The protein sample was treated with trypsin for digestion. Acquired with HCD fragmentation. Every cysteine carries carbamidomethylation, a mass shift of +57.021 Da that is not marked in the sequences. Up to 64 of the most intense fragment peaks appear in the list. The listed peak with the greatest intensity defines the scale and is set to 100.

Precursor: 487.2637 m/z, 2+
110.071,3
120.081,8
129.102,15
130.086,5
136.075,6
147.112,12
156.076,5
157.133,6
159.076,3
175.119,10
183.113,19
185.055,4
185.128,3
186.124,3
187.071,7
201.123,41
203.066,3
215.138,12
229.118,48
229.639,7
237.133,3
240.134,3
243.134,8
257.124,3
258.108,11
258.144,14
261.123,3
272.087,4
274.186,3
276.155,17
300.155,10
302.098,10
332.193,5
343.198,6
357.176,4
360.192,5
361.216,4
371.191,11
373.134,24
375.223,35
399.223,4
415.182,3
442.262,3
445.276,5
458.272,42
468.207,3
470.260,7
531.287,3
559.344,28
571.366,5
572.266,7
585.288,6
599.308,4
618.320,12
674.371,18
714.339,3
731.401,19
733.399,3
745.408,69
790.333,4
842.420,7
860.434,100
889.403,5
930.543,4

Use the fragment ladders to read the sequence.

The precursor is at m/z 487.2637, its charge is 2+, and its neutral mass is 972.513 Da.

Take water plus a proton (19.018) as the start and read the y series from the C-terminus:
y1 147.112: +128.094 = K
y2 276.155: +129.043 = E
y3 375.223: +99.068 = V
y5 559.344: +184.121 = a gap (could be A + L/I, in either order)
y6 674.371: +115.027 = D
y7 745.408: +71.037 = A
y8 860.434: +115.026 = D
Taking the last y ion from MH+ leaves 113.09 = L/I

b ladder as read from the N-terminus, with a proton (1.007) as the base:
b2 229.118: +228.111 = a gap (could be D + L/I, or E + V, or M + P, in either order)
b3 300.155: +71.037 = A
b4 415.182: +115.027 = D
b6 599.308: +184.126 = a gap (could be A + L/I, in either order)
MH+ - H2O - last b ion: 356.20 = an unread stretch

Sequence with mass gaps: LDAD<184.126>VEK. L = Leu or Ile.

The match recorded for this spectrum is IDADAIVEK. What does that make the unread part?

The gap of 184.126 is AI, calculated 184.121.
The peptide's calculated mass is 972.513 Da.

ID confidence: confident, 99%
Assigned peaks:
129.102	y(1)-H2O
130.086	y(1)-NH3
147.112	y(1)
157.133	internal AI-CO
159.076	internal DA-CO
185.128	internal AI
187.071	internal DA
201.123	a(2)
229.118	b(2)
258.108	internal ADA
258.144	y(2)-H2O
276.155	y(2)
300.155	b(3)
302.098	internal DAD
371.191	internal ADAI
373.134	internal DADA
375.223	y(3)
399.223	internal DAIV
415.182	b(4)
468.207	b(5)-H2O
559.344	y(5)
599.308	b(6)
674.371	y(6)
745.408	y(7)
842.420	y(8)-H2O
860.434	y(8)